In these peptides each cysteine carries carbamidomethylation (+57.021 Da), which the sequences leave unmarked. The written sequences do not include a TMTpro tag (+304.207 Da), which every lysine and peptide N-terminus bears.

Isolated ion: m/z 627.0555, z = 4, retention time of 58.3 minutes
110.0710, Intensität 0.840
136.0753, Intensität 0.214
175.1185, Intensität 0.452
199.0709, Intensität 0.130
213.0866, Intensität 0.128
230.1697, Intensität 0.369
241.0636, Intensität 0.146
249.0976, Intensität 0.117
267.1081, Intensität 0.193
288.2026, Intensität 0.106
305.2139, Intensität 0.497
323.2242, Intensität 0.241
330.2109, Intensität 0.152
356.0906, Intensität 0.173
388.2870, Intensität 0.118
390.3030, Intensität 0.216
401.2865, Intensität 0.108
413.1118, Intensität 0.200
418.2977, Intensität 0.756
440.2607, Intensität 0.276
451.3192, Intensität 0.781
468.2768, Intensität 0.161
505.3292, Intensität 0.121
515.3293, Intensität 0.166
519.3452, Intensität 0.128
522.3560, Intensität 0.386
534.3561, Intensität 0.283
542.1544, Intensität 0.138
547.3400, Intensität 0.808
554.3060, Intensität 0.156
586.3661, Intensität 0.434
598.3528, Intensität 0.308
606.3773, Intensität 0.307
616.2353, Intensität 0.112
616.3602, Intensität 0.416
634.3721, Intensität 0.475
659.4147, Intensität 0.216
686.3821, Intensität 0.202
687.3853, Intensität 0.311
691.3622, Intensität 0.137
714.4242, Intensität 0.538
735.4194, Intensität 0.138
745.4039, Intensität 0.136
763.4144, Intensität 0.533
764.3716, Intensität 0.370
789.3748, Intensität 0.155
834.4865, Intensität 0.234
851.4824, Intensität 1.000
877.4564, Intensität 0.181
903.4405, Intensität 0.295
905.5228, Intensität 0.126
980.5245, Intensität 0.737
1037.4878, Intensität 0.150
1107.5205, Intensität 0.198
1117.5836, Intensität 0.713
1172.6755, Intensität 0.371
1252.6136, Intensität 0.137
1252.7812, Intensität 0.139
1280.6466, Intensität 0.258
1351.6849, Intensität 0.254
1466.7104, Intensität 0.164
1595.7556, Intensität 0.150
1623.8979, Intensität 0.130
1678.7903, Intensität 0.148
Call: LESEM(+15.99)EDAYHEHQANLLR, secure
Mods: oxidation on M5
Molecular formula: C100[13C]7H166N28[15N]2O37S
Calculated monoisotopic mass: 2504.1926 Da
Error: +0.1 ppm
Share of listed intensity explained: 60%
Bond coverage: 17 of 17
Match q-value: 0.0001
Protein match: Splicing factor, proline- and glutamine-rich (Sfpq, Q8VIJ6)
Annotation: 851.4824 is y7 | 110.0710 is imm(H) | 547.3400 is b2 | 418.2977 is b1 | 980.5245 is y8 | 1117.5836 is y9 | 714.4242 is y6 | 763.4144 is b4 | 305.2139 is cleaved tag | 634.3721 is b3 | 175.1185 is y1 | 586.3661 is y5 | 616.3602 is b3-H2O | 606.3773 is a3 | 1280.6466 is y10 | 1351.6849 is y11 | 390.3030 is a1 | 136.0753 is imm(Y) | 267.1081 is internal HE | 515.3293 is y4 | 1466.7104 is y12 | 789.3748 is y13-H2O^2+ | 1595.7556 is y13 | 1678.7903 is y14-CH4SO | 735.4194 is a4 | 745.4039 is b4-H2O | 519.3452 is a2 | 249.0976 is internal HE-H2O | 401.2865 is y3 | 288.2026 is y2

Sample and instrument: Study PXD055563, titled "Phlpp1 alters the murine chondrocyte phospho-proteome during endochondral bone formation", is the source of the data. Sample origin: Mus musculus. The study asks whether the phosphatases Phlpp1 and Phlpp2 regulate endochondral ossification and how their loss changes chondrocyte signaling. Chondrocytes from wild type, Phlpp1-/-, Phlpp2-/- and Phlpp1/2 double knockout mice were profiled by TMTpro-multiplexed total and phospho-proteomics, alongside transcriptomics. Sample conditions: material: chondrocytes; extract: total protein (unenriched); fraction: 11. Digested with trypsin. Recorded on Orbitrap Fusion Lumos.